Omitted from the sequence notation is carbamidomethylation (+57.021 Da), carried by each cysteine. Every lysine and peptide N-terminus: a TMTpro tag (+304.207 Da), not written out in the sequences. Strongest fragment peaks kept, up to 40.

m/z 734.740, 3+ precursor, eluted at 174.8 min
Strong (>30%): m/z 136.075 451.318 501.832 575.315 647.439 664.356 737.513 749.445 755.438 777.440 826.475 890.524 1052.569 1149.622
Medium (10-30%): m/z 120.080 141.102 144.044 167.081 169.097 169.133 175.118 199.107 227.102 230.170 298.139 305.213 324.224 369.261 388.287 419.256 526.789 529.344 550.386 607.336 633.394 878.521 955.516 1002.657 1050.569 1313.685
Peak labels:
y1 +R 175.118
y4 +LQI 529.344
y6 +PE 755.438
y7 +A 826.475
y8 +E 955.516
y9 +P 1052.569
y9²⁺ 526.789
y10 +P 1149.622
y10²⁺ 575.315
b1 +N 419.256
b3 +TS 607.336
b4 +G 664.356
b5 +L 777.440
b6 +L 890.524
a5 749.445
int(AP-CO) 141.102
int(AP) 169.097
int(PE-CO) 199.107
int(PE) 227.102
int(PEA) 298.139
imm Y 136.075
cleaved tag 305.213
Best candidate: NTSGLLYPPEAPELQIR
Certainty: very high, 99%
Alternative assignments: n/a
Mods: only the fixed ones
Elemental formula: C93[13C]7H161N23[15N]2O30
Matched intensity: 64%
Bond coverage: 12 of 16
From protein: Trafficking protein particle complex subunit 8 (TRAPPC8, Q9Y2L5)
Position in protein: 408-424
Organism: Homo sapiens
Neutral mass: 2201.198 Da

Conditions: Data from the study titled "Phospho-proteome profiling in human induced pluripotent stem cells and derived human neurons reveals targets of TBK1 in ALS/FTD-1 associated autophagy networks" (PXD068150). Sampled organism(s): Homo sapiens. Experimental condition: method: TMTpro 18-plex, Orbitrap HCD MS2. The digestion used trypsin. Method used for fragmentation: HCD.